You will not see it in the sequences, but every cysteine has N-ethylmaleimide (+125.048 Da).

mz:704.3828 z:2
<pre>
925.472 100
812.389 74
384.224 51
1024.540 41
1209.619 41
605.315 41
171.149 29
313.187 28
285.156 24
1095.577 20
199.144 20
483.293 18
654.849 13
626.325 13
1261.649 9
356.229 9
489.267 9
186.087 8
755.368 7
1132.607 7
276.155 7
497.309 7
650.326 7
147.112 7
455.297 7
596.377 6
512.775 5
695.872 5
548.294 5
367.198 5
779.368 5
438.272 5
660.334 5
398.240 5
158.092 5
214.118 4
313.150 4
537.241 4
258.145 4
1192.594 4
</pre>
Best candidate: VVNAVLGEHNVEK (99%)
PTMs: none | Formula: C61H102N18O20 | Calculated monoisotopic mass: 1406.7518 Da | Precursor mass error: -0.5 ppm | Order not fixed by the main ion series: N10-V11
Peak assignments: 147.112 is y1+ | 158.092 is int(NA-CO) | 171.149 is a2+ | 186.087 is int(NA) | 199.144 is b2+ | 214.118 is int(VN) | 258.145 is y2-H2O+ | 276.155 is y2+ | 285.156 is int(VNA) | 313.187 is b3+ | 356.229 is a4+ | 367.198 is b4-NH3+ | 384.224 is b4+ | 398.240 is int(NAVL) | 455.297 is a5+ | 483.293 is b5+ | 489.267 is y4+ | 512.775 is y9++ | 548.294 is y10++ | 596.377 is b6+ | 605.315 is y11++ | 626.325 is y5+ | 654.849 is y12++ | 695.872 is precursor-NH3++ | 755.368 is y6+ | 812.389 is y7+ | 925.472 is y8+ | 1024.540 is y9+ | 1095.577 is y10+ | 1132.607 is b11+ | 1192.594 is y11-NH3+ | 1209.619 is y11+ | 1261.649 is b12+

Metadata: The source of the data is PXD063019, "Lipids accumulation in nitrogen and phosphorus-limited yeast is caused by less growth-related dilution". Species listed for the study: Yarrowia lipolytica and Rhodotorula toruloides. Recorded for this sample: strain: IFO0880; material: cells; method: label-free data-dependent acquisition, Orbitrap Fusion Lumos. The peptides result from digestion with trypsin. Fragmented by HCD.